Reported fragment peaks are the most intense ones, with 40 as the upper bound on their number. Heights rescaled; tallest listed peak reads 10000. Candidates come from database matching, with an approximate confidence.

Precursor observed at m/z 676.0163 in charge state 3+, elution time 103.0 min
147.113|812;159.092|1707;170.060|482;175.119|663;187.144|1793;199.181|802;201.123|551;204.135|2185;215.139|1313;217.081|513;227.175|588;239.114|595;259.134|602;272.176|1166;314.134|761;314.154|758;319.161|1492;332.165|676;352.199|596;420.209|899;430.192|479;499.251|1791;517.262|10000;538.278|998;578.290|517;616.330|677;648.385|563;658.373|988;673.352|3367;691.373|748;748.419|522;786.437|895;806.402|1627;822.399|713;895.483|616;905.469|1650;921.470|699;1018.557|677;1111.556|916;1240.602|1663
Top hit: WITHPLFSEELGVPTDGK (firm, 99%)
Modified residues: none; Chemical formula: C94H140N22O28; Precursor mass error: +3.1 ppm; Explained intensity: 73%; Bonds covered: 12 of 17; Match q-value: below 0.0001; Source protein: tRNA pseudouridine synthase Pus10 (Pus10, Q9D3U0); Position in protein: 186-203; Observed mass: 2025.027 Da; Residues the ladder does not order: W1-H4, P5-L6, S8-E9
Peak assignments:
- 147.113: y1
- 159.092: imm W
- 187.144: int(IT-CO)
- 204.135: y2
- 215.139: int(IT)
- 217.081: int(SE)
- 239.114: int(TH)
- 259.134: y5++
- 272.176: a2
- 314.134: int(PTD)
- 319.161: y3
- 352.199: int(ITH)
- 420.209: y4
- 499.251: y5-H2O
- 517.262: y5
- 538.278: b4
- 616.330: y6
- 673.352: y7
- 748.419: b6
- 786.437: y8
- 895.483: b7
- 1111.556: b9
- 1240.602: b10

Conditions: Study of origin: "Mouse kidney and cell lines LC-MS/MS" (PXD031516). The sample originates from Mus musculus. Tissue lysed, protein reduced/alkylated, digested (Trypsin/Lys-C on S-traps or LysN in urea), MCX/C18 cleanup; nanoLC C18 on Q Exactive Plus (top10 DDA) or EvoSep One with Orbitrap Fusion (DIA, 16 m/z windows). Recorded for this sample: genotype: wild type. Proteolytic enzyme: trypsin. Frag. method: HCD.